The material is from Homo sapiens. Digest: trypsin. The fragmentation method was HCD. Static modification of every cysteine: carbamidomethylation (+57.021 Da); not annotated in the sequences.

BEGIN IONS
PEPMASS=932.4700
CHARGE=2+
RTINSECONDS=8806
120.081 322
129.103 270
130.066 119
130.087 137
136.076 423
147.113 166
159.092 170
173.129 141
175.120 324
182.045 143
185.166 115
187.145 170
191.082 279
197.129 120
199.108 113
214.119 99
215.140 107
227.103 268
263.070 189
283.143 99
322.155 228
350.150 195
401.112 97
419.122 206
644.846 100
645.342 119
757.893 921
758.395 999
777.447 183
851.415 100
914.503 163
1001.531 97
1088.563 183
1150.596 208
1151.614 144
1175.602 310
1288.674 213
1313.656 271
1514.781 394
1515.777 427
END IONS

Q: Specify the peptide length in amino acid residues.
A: It has 15 residues.

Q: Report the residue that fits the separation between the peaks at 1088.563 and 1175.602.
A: A difference of 87.039 is observed; it matches serine (S), residue mass 87.032.

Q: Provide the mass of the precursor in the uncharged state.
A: 1862.925 Da, obtained as 2 × (m/z − 1.00728).

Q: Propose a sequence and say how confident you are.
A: YWPEISSSHGFLVWR
P(correct): 0.90

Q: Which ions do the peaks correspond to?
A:
- immonium F, 120.081
- immonium Y, 136.076
- immonium W, 159.092
- y1+, 175.120
- internal PE-CO, 199.108
- internal PE, 227.103
- a2+, 322.155
- b2+, 350.150
- y11++, 644.846
- y11++ isotope, 645.342
- y13++, 757.893
- y13++ isotope, 758.395
- y6+, 777.447
- y7+, 914.503
- y8+, 1001.531
- y9+, 1088.563
- y10+, 1175.602
- y11+, 1288.674
- y13+, 1514.781
- y13+ isotope, 1515.777

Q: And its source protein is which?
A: E3 ubiquitin-protein ligase UHRF2 (UHRF2, Q96PU4), residues 593 to 607.

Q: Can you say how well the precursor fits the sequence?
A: Theoretical m/z = 932.4625, thus error = +8.1 ppm.

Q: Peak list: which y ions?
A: y1, y6, y7, y8, y9, y10, y11 and y13.

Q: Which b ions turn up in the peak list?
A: b2.